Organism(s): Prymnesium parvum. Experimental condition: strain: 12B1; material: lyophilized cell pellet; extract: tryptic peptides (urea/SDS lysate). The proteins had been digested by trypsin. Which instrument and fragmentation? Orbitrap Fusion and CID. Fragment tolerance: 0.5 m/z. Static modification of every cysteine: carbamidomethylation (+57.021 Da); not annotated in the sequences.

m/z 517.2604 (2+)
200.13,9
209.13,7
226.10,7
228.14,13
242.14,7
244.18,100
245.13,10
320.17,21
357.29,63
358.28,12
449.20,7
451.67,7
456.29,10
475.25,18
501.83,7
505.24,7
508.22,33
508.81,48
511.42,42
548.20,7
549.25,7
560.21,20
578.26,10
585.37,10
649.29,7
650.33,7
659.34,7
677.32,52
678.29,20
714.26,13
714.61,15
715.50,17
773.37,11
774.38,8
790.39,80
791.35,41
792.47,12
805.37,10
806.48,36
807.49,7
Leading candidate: [Formyl]-YQEEVLPK [90%]
Modifications: formylation on the N-terminus
Intensity explained: 64%
Backbone bonds with an ion: 5 of 7
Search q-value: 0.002
Species: Prymnesium parvum
Observed mass: 1032.506 Da
Ions assigned:
200.13,9 [unknown]
209.13,7 [unknown]
226.10,7 [y2-H2O]
228.14,13 [unknown]
242.14,7 [unknown]
244.18,100 [y2]
245.13,10 [unknown]
320.17,21 [b2]
357.29,63 [y3]
358.28,12 [y3 M+1]
449.20,7 [b3]
451.67,7 [unknown]
456.29,10 [y4]
475.25,18 [unknown]
501.83,7 [unknown]
505.24,7 [unknown]
508.22,33 [parent-H2O^2+]
508.81,48 [unknown]
511.42,42 [unknown]
548.20,7 [unknown]
549.25,7 [unknown]
560.21,20 [b4-H2O]
578.26,10 [b4]
585.37,10 [y5]
649.29,7 [a5]
650.33,7 [unknown]
659.34,7 [b5-H2O]
677.32,52 [b5]
678.29,20 [b5 M+1]
714.26,13 [unknown]
714.61,15 [y6]
715.50,17 [unknown]
773.37,11 [b6-NH3]
774.38,8 [unknown]
790.39,80 [b6]
791.35,41 [b6 M+1]
792.47,12 [unknown]
805.37,10 [unknown]
806.48,36 [unknown]
807.49,7 [unknown]